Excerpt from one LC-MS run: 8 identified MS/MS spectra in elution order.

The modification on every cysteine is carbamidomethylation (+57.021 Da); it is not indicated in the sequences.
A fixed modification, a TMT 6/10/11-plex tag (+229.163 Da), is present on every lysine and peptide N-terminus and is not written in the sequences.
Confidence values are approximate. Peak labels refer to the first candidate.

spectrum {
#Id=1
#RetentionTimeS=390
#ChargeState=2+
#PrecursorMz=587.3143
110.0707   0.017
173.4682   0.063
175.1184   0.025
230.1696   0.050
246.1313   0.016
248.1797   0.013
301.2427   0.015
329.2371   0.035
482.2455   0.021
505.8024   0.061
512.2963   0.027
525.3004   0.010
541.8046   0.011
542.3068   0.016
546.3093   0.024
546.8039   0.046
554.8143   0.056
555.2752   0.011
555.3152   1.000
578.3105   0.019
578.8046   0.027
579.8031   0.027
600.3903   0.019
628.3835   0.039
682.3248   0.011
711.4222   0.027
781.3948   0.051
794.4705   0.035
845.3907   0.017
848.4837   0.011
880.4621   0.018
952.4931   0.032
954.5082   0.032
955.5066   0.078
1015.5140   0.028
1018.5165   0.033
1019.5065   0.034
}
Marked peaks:
- 110.07: Imm-H
- 175.12: y1
- 230.17: tag ion
- 301.24: a1
- 329.24: b1
- 482.25: y4-CH4SO
- 555.32: precursor-CH4SO++
- 578.31: precursor-H2O++
- 578.80: precursor-NH3++
- 600.39: a4
- 628.38: b4
- 682.32: y6-CH4SO
- 711.42: b5-CH4SO
- 781.39: y7-CH4SO
- 845.39: y7
- 848.48: b6-CH4SO
ID: VVAEM[Oxidation]HSR (90%)
Monoisotopic mass: 1172.6175 Da
Precursor error: -2.9 ppm
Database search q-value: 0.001

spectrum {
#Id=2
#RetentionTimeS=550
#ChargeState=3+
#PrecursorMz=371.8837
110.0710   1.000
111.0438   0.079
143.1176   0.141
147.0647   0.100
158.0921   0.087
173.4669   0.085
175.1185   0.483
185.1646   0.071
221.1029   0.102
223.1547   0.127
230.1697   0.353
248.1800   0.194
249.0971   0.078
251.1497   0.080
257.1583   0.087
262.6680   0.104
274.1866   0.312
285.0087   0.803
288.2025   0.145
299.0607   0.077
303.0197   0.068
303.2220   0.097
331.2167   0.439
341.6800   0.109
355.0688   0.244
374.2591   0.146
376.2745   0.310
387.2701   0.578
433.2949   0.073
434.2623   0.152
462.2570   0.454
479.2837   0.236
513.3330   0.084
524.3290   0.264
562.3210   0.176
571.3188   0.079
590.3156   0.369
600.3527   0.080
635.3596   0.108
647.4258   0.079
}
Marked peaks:
- 110.07: Imm-H
- 158.09: y1-NH3
- 175.12: y1
- 223.15: internal HI-CO
- 230.17: tag ion
- 251.15: internal HI
- 257.16: y2-NH3
- 262.67: y4++
- 274.19: y2
- 303.22: a1
- 331.22: b1
- 387.27: y3
- 434.26: a2
- 462.26: b2
- 524.33: y4
- 562.32: a3
- 590.32: b3
- 635.36: y5-NH3
ID: TMQHIVR (99%)
Monoisotopic mass: 1112.6327 Da
Precursor error: -3.1 ppm
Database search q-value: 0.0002

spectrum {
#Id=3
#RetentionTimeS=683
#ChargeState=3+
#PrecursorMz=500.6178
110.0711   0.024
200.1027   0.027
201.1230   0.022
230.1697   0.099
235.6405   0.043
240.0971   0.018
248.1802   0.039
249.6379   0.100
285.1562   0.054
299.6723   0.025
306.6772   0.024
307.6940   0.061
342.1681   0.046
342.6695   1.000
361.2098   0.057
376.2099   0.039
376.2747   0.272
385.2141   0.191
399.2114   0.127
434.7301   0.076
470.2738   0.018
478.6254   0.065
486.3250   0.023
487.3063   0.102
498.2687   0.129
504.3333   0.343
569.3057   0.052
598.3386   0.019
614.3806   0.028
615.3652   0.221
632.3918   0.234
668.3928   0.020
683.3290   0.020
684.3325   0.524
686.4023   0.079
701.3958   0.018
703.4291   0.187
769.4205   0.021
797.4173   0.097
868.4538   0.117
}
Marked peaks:
- 110.07: Imm-H
- 200.10: internal AQ
- 230.17: tag ion
- 249.64: b2++
- 285.16: b3++
- 342.67: b4++
- 361.21: b1
- 376.27: y1
- 399.21: b5++
- 434.73: b6++
- 470.27: a2
- 486.33: y2-H2O
- 487.31: y2-NH3
- 498.27: b2
- 504.33: y2
- 569.31: b3
- 614.38: y3-H2O
- 615.37: y3-NH3
- 632.39: y3
- 684.33: b4
- 686.40: y4-NH3
- 703.43: y4
- 769.42: a5
- 797.42: b5
- 868.45: b6
ID: MHADIAQQK (99%)
Monoisotopic mass: 1498.8332 Da
Precursor error: -1.1 ppm
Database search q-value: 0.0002

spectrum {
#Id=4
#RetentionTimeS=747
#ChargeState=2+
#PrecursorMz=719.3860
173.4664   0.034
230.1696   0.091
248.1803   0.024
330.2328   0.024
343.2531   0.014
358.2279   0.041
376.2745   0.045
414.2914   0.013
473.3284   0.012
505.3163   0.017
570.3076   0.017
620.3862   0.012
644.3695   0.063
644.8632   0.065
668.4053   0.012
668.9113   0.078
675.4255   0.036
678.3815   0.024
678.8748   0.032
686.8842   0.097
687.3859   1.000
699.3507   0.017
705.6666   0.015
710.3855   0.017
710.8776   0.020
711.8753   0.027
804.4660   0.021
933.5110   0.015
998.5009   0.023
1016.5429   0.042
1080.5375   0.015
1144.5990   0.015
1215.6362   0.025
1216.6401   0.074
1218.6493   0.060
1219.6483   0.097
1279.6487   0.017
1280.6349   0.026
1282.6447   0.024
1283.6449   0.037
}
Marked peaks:
- 230.17: tag ion
- 330.23: a1
- 358.23: b1
- 376.27: y1
- 505.32: y2
- 570.31: b3-CH4SO
- 675.43: y4
- 687.39: precursor-CH4SO++
- 699.35: b4-CH4SO
- 710.39: precursor-H2O++
- 710.88: precursor-NH3++
- 804.47: y5
- 933.51: y6
- 998.50: b7-CH4SO
- 1016.54: y7-CH4SO
- 1080.54: y7
ID: QM[Oxidation]EEGLEK (90%)
Monoisotopic mass: 1436.7587 Da
Precursor error: -0.9 ppm
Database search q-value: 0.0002

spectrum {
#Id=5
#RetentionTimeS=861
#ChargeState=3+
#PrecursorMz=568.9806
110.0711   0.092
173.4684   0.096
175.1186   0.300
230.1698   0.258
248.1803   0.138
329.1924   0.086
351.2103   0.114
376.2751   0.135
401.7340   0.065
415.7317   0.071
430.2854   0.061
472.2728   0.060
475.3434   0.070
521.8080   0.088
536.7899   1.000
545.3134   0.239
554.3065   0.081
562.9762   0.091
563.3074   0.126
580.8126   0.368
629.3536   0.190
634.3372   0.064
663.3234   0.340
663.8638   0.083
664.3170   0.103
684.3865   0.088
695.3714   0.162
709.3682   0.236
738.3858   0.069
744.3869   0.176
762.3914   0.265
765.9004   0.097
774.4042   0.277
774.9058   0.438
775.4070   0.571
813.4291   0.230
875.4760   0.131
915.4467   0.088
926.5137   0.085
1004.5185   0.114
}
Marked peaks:
- 175.12: y1
- 230.17: tag ion
- 351.21: b4++
- 415.73: b5++
- 430.29: b2
- 472.27: b6++
- 521.81: b7++
- 545.31: b3
- 562.98: precursor-H2O+++
- 563.31: precursor-NH3+++
- 580.81: y9++
- 629.35: b9++
- 663.32: y5
- 684.39: b4-NH3
- 709.37: b10++
- 744.39: y6-H2O
- 762.39: y6
- 813.43: b5-NH3
- 875.48: y7
- 926.51: b6-NH3
- 1004.52: y8
ID: TVDREIVSQCIR (99%)
Monoisotopic mass: 1703.9191 Da
Precursor error: +0.5 ppm
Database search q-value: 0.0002

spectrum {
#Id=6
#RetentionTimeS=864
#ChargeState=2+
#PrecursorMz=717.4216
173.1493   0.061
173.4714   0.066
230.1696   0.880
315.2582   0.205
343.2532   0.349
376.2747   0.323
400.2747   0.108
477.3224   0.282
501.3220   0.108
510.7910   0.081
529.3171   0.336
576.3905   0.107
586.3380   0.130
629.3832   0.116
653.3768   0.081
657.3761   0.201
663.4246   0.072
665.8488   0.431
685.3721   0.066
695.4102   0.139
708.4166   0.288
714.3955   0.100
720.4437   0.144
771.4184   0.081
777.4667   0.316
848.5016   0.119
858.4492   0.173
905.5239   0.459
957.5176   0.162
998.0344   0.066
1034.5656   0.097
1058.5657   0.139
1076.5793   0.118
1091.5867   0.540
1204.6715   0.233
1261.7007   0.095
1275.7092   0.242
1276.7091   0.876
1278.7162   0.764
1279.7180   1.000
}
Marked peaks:
- 230.17: tag ion
- 315.26: a1
- 343.25: b1
- 376.27: y1
- 400.27: b2
- 477.32: y2
- 501.32: a3
- 529.32: b3
- 576.39: y3
- 586.34: b4
- 629.38: a5
- 657.38: b5
- 663.42: y4
- 708.42: precursor-H2O++
- 714.40: b6
- 720.44: y5
- 771.42: b7
- 777.47: y6
- 848.50: y7
- 858.45: b8
- 905.52: y8
- 957.52: b9
- 1034.57: y9
- 1058.57: b10
- 1091.59: y10
ID: LGEGAGGSVTK (99%)
Monoisotopic mass: 1432.8291 Da
Precursor error: -0.3 ppm
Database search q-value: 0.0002

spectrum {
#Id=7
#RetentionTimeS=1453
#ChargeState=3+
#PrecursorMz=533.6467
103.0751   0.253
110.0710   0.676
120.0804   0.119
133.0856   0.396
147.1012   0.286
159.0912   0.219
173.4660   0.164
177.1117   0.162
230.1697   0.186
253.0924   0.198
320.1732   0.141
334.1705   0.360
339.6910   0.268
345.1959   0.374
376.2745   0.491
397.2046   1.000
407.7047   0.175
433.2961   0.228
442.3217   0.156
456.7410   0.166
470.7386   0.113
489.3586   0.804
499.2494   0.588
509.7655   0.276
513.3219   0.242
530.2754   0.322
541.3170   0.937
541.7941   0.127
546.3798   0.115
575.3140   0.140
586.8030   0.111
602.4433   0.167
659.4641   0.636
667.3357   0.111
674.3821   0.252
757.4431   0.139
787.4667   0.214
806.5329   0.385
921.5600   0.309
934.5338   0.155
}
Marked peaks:
- 110.07: Imm-H
- 120.08: Imm-F
- 230.17: tag ion
- 253.09: internal HD
- 339.69: b4++
- 345.20: b1
- 376.27: y1
- 397.20: b5++
- 470.74: b6++
- 489.36: y2
- 499.25: b7++
- 513.32: a3
- 541.32: b3
- 602.44: y3
- 659.46: y4
- 806.53: y5
- 921.56: y6
ID: DPVHDFGILK (99%)
Monoisotopic mass: 1597.9234 Da
Precursor error: -3.2 ppm
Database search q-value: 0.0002

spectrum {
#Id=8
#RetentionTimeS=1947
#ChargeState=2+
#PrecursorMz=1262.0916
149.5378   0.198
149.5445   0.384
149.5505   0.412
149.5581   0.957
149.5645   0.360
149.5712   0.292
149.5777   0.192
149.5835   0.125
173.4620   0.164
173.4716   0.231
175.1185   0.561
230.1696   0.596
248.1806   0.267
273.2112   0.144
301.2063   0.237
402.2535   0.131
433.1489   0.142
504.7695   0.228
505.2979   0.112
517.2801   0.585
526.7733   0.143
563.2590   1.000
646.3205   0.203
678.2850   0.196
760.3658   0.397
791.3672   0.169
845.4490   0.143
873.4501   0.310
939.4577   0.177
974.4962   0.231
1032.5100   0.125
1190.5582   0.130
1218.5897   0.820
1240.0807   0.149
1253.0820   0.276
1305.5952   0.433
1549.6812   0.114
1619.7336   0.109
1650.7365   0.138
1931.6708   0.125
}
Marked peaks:
- 175.12: y1
- 230.17: tag ion
- 273.21: a1
- 301.21: b1
- 402.25: b2
- 433.15: y3-NH3
- 517.28: b3
- 563.26: y4
- 646.32: b4
- 678.29: y5
- 760.37: b5
- 791.37: y6
- 845.45: a6
- 873.45: b6
- 974.50: b7
- 1032.51: y9
- 1218.59: y10
- 1253.08: precursor-H2O++
- 1305.60: b10
- 1549.68: y13
- 1619.73: b13
- 1650.74: y14
ID: ATDENLTSEDWGAIIDICDR (99%)
Monoisotopic mass: 2522.1798 Da
Precursor error: -4.4 ppm
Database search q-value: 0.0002

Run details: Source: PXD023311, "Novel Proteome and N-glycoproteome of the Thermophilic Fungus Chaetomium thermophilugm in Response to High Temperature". Sample species: Thermochaetoides thermophila. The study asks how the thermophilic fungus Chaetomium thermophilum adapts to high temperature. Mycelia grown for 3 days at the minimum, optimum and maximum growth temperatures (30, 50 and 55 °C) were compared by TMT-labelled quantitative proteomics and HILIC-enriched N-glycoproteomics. Recorded for this sample: strain: CGMCC 3.17990; material: mycelium; medium: CCM medium; time: 3 days growth; temperature: 30, 50 and 55 °C mixed in one TMT set; fraction: 3. Digestion of the proteins employed trypsin. The instrument was Q Exactive Plus, and the fragmentation method was HCD.